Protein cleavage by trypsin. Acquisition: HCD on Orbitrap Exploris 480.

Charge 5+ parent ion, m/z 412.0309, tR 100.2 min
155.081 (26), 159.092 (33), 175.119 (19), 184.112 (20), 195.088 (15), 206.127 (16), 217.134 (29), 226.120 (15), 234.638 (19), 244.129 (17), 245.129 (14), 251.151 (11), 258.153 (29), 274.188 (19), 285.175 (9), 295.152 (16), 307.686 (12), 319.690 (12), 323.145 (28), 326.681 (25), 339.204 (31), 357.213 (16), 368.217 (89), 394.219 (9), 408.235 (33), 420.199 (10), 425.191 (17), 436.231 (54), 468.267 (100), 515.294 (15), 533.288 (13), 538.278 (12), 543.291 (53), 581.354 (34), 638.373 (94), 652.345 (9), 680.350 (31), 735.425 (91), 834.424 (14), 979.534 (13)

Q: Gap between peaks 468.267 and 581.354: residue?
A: Peak-to-peak difference 113.087; matches leucine or isoleucine (L/I), residue mass 113.084.

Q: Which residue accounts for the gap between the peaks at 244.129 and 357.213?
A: The interval measures 113.084 and matches leucine or isoleucine (L/I), residue mass 113.084.

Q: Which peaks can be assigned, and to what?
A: 175.119 y1 +R, 274.188 y2 +V, 206.127 y3(2+) +H, 468.267 y4 +G, 234.638 y4(2+), 581.354 y5 +I, 638.373 y6 +G, 319.690 y6(2+), 735.425 y7 +P, 368.217 y7(2+), 244.129 b2 +DK, 357.213 b3 +L, 543.291 b4 +W, 394.219 y3-17, 226.120 b2-18, 339.204 b3-18, 652.345 b12-18(2+), 515.294 a4, 155.081 int(PG), 195.088 int(GH), 217.134 int(PF-28), 245.129 int(PF), 251.151 int(HL), 323.145 int(GGAH), 159.092 imm. W

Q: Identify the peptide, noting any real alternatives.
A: DKLWVGGAHLPFPGIGHVR [99%]

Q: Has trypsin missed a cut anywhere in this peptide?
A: Yes, 1: after K2.